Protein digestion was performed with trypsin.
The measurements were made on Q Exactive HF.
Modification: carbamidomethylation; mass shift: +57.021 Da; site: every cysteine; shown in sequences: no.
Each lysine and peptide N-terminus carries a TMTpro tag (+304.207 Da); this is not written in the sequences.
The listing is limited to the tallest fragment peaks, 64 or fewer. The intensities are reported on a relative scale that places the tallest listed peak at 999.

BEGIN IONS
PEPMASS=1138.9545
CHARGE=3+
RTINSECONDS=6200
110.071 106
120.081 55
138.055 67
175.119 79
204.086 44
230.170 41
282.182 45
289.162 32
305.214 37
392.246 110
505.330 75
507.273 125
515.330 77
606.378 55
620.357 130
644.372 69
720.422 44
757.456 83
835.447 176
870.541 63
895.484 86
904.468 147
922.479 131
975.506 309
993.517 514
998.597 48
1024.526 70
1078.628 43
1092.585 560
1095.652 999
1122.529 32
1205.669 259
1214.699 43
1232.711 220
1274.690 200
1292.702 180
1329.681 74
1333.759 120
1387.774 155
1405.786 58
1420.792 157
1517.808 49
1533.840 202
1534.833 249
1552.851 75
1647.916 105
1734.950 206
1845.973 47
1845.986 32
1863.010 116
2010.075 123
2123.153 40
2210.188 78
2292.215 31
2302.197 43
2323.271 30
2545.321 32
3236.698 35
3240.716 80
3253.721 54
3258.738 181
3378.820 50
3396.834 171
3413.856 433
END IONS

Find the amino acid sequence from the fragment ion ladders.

The precursor, m/z 1138.9545 with charge state 3+, has neutral mass 3413.842 Da.

The y-ion series, read from the C-terminus, with a start of 19.018 (water plus a proton):
y1 175.119: +156.101 = R
y2 289.162: +114.043 = N
y4 515.330: +226.168 = possibly L/I + L/I
y5 644.372: +129.042 = E
y6 757.456: +113.084 = L/I
y7 870.541: +113.085 = L/I
y8 998.597: +128.056 = Q
y9 1095.652: +97.055 = P
y10 1232.711: +137.059 = H
y11 1333.759: +101.048 = T
y12 1420.792: +87.033 = S
y13 1534.833: +114.041 = N
y14 1647.916: +113.083 = L/I
y15 1734.950: +87.034 = S
y16 1863.010: +128.060 = Q
y17 2010.075: +147.065 = F
y18 2123.153: +113.078 = L/I
y19 2210.188: +87.035 = S
y20 2323.271: +113.083 = L/I
How far from the last y ion to MH+? 1091.58 = unidentified residues

b series, N-terminal end first, starting from the mass of a proton (1.007):
b1 392.246: +391.239 = S with the terminal +304.21
b2 505.330: +113.084 = L/I
b3 606.378: +101.048 = T
b4 720.422: +114.044 = N
b5 835.447: +115.025 = D
b6 922.479: +87.032 = S
b7 993.517: +71.038 = A
b8 1092.585: +99.068 = V
b9 1205.669: +113.084 = L/I
b10 1292.702: +87.033 = S
b11 1405.786: +113.084 = L/I
b12 1552.851: +147.065 = F
b? 2545.321: +992.470 = unidentified residues

From these steps alone: SLTNDSAVLSLFQSLNSTHPQLLE<226.168>NR. L = Leu or Ile.

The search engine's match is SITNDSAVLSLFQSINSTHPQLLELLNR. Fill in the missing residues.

LL accounts for the 226.168 gap (calc. 226.168).
Calculated mass 3413.848 Da; observed 3413.842 Da.

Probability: 99%
Ions assigned: [(1095.652, "y_9"), (1092.585, "b_8"), (993.517, "b_7"), (975.506, "b_7-H2O"), (1205.669, "b_9"), (1534.833, "y_13"), (1232.711, "y_10"), (1734.950, "y_15"), (1274.690, "b_10-H2O"), (1292.702, "b_10"), (835.447, "b_5"), (1420.792, "y_12"), (1387.774, "b_11-H2O"), (904.468, "b_6-H2O"), (922.479, "b_6"), (2010.075, "y_17"), (1333.759, "y_11"), (1863.010, "y_16"), (392.246, "b_1"), (110.071, "imm(H)"), (1647.916, "y_14"), (757.456, "y_6"), (3240.716, "b_27"), (175.119, "y_1"), (2210.188, "y_19"), (515.330, "y_4"), (1552.851, "b_12"), (505.330, "b_2"), (644.372, "y_5"), (870.541, "y_7"), (1405.786, "b_11"), (606.378, "b_3"), (120.081, "imm(F)"), (1517.808, "y_13-NH3"), (998.597, "y_8"), (720.422, "b_4"), (1214.699, "y_10-H2O"), (1078.628, "y_9-NH3"), (2302.197, "b_19-H2O"), (2123.153, "y_18"), (305.214, "tag ion"), (1845.986, "y_16-NH3"), (289.162, "y_2"), (2545.321, "b_21"), (2323.271, "y_20")]